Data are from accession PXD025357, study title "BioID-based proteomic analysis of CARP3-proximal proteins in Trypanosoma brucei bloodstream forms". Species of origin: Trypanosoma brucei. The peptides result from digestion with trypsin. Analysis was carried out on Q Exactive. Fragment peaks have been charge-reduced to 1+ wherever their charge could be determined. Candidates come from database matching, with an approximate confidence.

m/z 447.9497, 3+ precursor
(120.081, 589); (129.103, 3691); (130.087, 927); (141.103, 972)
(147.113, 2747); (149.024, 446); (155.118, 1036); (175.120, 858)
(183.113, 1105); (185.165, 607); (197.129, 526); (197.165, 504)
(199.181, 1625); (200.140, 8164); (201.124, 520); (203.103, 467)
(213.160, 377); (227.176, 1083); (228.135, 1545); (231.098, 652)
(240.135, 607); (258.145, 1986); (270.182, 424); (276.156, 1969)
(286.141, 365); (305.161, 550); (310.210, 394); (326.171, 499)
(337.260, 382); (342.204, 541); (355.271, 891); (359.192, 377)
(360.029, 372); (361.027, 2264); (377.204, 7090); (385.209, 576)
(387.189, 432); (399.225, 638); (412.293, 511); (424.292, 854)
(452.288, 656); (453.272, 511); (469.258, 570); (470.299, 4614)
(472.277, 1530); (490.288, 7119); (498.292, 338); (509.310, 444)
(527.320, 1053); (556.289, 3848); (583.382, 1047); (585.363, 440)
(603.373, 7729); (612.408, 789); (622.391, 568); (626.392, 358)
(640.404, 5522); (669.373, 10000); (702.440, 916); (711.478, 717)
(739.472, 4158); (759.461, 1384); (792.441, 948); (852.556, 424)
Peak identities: y1-H2O (129.103), y1-NH3 (130.087), y1 (147.113), internal VI-CO (185.165), internal LI-CO (199.181), internal TE-CO (203.103), internal VI (213.160), internal LI (227.176), internal TE (231.098), y2-H2O (258.145), internal IGV (270.182), y2 (276.156), internal DIG (286.141), b3-H2O (337.260), internal LID (342.204), b3 (355.271), y3-H2O (359.192), y3 (377.204), internal DIGV (385.209), internal IDIG (399.225), b4-H2O (452.288), b4-NH3 (453.272), b4 (470.299), y4-H2O (472.277), y4 (490.288), b5 (583.382), y5-H2O (585.363), y5 (603.373), a6 (612.408), b6-H2O (622.391), b6 (640.404), y6 (702.440), a7 (711.478), b7 (739.472), y7 (759.461), b8 (852.556)
Shortlist:
#1 KLIDIGVILTEK, probability 99%
PTMs: none
Molecular formula: C62H112N14O18
Monoisotopic mass: 1340.8279 Da
Precursor error: -0.5 ppm
Explained intensity: 62%
Bonds covered: 9 of 11
Protein: ATP-dependent 6-phosphofructokinase (pfk, O15648)
Organism: Trypanosoma brucei
Order not fixed by the main ion series: K1-I3